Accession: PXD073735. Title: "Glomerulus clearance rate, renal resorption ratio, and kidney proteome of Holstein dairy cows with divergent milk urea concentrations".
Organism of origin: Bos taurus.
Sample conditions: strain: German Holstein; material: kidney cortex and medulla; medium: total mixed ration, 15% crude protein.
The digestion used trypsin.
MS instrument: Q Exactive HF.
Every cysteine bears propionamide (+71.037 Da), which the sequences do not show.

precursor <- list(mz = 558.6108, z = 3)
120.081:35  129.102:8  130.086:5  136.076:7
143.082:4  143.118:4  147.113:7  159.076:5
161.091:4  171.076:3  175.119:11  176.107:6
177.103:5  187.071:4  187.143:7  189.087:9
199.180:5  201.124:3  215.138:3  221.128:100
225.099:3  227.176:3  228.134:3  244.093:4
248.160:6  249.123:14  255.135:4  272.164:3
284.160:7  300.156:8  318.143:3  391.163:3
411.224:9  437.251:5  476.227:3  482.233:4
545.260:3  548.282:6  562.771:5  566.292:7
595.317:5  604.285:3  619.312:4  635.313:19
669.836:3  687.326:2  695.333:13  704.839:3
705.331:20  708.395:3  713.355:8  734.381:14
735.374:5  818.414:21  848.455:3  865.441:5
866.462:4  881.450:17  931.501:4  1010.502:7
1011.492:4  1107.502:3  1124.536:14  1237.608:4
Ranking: {"TFSTLNEFVSHYTK": "99%"}
Error: +0.5 ppm | Matched intensity: 63% | Cleavages seen: 11 of 13 | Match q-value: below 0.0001 | Source protein: Tyrosine-protein kinase (FRK, E1BPI3) | Residues: 192-205
Peak annotations: F immonium 120.081; y1-H2O 129.102; y1-NH3 130.086; Y immonium 136.076; y1 147.113; int ST-CO 161.091; int ST-H2O 171.076; int TL-CO 187.143; int ST 189.087; int TL 215.138; a2 221.128; int SH 225.099; int LN 228.134; int NE 244.093; y2 248.160; b2 249.123; b3-H2O 318.143; int NEF 391.163; y3 411.224; y4 548.282; y9^2 562.771; y10^2 619.312; y5 635.313; y11^2 669.836; y12^2 713.355; y6 734.381; y7 881.450; y9-NH3 1107.502; y9 1124.536; y10 1237.608
Probable co-eluting peptide: TATHALITGLEEYVR, 3+, precursor 558.63. Ions: y1 175.119; y3 437.251; b5 482.233; y4 566.292; b6 595.317; y5 695.333; y7 865.441